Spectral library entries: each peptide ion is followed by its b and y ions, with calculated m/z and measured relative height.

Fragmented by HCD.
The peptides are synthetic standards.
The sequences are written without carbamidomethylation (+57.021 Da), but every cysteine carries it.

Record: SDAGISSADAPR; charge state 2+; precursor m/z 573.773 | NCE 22
203.066 (7%) = b_2
272.172 (7%) = y_2
274.103 (9%) = b_3
331.125 (21%) = b_4
343.209 (4%) = y_3
408.714 (1%) = y_8^2+
437.225 (2%) = y_9^2+
444.209 (33%) = b_5
458.236 (7%) = y_4
472.743 (15%) = y_10^2+
529.273 (8%) = y_5
531.241 (6%) = b_6
616.305 (19%) = y_6
618.273 (1%) = b_7
689.310 (2%) = b_8
703.337 (100%) = y_7
804.337 (2%) = b_9
816.421 (9%) = y_8
873.442 (15%) = y_9
875.374 (2%) = b_10
944.480 (5%) = y_10

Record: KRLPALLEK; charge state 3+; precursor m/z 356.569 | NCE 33
147.113 (100%) = y_1
276.155 (51%) = y_2
283.692 (11%) = b_5^2+
285.203 (24%) = b_2
389.239 (51%) = y_3
398.287 (14%) = b_3
502.324 (47%) = y_4
566.377 (46%) = b_5
573.361 (11%) = y_5
679.461 (31%) = b_6

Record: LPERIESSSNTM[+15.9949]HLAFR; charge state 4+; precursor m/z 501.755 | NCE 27
175.119 (1%) = y_1
211.144 (1%) = b_2
322.187 (3%) = y_2
393.224 (3%) = y_3
446.229 (1%) = y_7^2+
500.237 (1%) = b_13^3+
503.250 (2%) = y_8^2+
506.309 (3%) = y_4
546.766 (1%) = y_9^2+
555.611 (1%) = y_14^3+
590.282 (1%) = y_10^2+
598.625 (13%) = y_15^3+
630.976 (100%) = y_16^3+
633.798 (3%) = y_11^2+
643.367 (4%) = y_5

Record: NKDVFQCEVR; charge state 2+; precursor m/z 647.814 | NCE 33
175.119 (11%) = y_1
243.145 (20%) = b_2
274.187 (17%) = y_2
358.172 (28%) = b_3
403.230 (4%) = y_3
457.241 (13%) = b_4
563.261 (16%) = y_4
590.793 (22%) = y_9^2+
604.309 (4%) = b_5
691.319 (24%) = y_5
732.367 (1%) = b_6
838.388 (68%) = y_6
937.456 (52%) = y_7
1021.441 (2%) = b_8
1052.483 (100%) = y_8
1120.509 (1%) = b_9

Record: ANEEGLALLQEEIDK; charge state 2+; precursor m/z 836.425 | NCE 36
147.113 (21%) = y_1
186.087 (100%) = b_2
262.140 (54%) = y_2
315.130 (47%) = b_3
375.224 (39%) = y_3
444.173 (4%) = b_4
501.194 (3%) = b_5
504.266 (47%) = y_4
614.278 (7%) = b_6
633.309 (49%) = y_5
761.368 (39%) = y_6
874.452 (65%) = y_7
987.536 (52%) = y_8
1058.573 (57%) = y_9
1171.657 (11%) = y_10
1228.678 (32%) = y_11
1357.721 (10%) = y_12
1486.764 (3%) = y_13

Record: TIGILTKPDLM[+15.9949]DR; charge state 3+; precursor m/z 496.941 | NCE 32
175.119 (13%) = y_1
215.139 (39%) = b_2
272.160 (17%) = b_3
290.146 (1%) = y_2
381.676 (10%) = y_6^2+
385.245 (19%) = b_4
445.724 (17%) = y_7^2+
496.247 (10%) = y_8^2+
550.265 (13%) = y_4
552.790 (23%) = y_9^2+
609.332 (5%) = y_10^2+
637.842 (61%) = y_11^2+
665.292 (4%) = y_5
694.384 (2%) = y_12^2+
762.345 (100%) = y_6
890.440 (11%) = y_7
991.488 (14%) = y_8
1104.572 (3%) = y_9

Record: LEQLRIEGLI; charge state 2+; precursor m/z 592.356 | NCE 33
132.102 (69%) = y_1
243.134 (54%) = b_2
245.186 (12%) = y_2
302.207 (7%) = y_3
371.193 (13%) = b_3
470.267 (7%) = b_8^2+
640.378 (22%) = b_5
700.435 (64%) = y_6
753.462 (7%) = b_6
813.519 (22%) = y_7
882.504 (29%) = b_7
939.526 (100%) = b_8
941.578 (69%) = y_8
1052.610 (59%) = b_9
1070.620 (50%) = y_9

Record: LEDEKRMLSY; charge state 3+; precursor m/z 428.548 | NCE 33
182.081 (100%) = y_1
243.134 (22%) = b_2
269.113 (53%) = y_2
358.161 (8%) = b_3
399.221 (8%) = y_6^2+
451.724 (6%) = b_7^2+
463.742 (27%) = y_7^2+
521.255 (27%) = y_8^2+
585.777 (45%) = y_9^2+
669.339 (18%) = y_5
797.434 (22%) = y_6
902.440 (16%) = b_7
926.476 (10%) = y_7
1041.503 (5%) = y_8

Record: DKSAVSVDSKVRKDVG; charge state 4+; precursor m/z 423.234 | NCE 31
175.108 (3%) = y_2
244.129 (5%) = b_2
294.653 (2%) = b_6^2+
296.847 (3%) = y_8^3+
331.161 (5%) = b_3
335.189 (2%) = y_9^3+
368.212 (3%) = y_10^3+
397.223 (6%) = y_11^3+
401.251 (6%) = y_7^2+
402.198 (44%) = b_4
418.230 (2%) = y_4
444.767 (45%) = y_8^2+
501.267 (16%) = b_5
502.280 (100%) = y_9^2+
551.814 (33%) = y_10^2+
574.331 (6%) = y_5
588.299 (10%) = b_6
595.330 (81%) = y_11^2+
644.865 (6%) = y_12^2+
673.399 (12%) = y_6
801.494 (5%) = y_7
888.526 (5%) = y_8
1003.553 (7%) = y_9

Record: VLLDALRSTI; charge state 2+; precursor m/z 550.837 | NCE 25
132.102 (5%) = y_1
213.160 (100%) = b_2
233.150 (3%) = y_2
320.182 (2%) = y_3
326.244 (10%) = b_3
441.271 (4%) = b_4
444.761 (14%) = y_8^2+
476.283 (12%) = y_4
485.290 (2%) = b_9^2+
501.303 (4%) = y_9^2+
512.308 (3%) = b_5
589.367 (8%) = y_5
660.404 (11%) = y_6
775.431 (28%) = y_7
781.493 (2%) = b_7
868.525 (1%) = b_8
888.515 (52%) = y_8
969.573 (2%) = b_9
1001.599 (5%) = y_9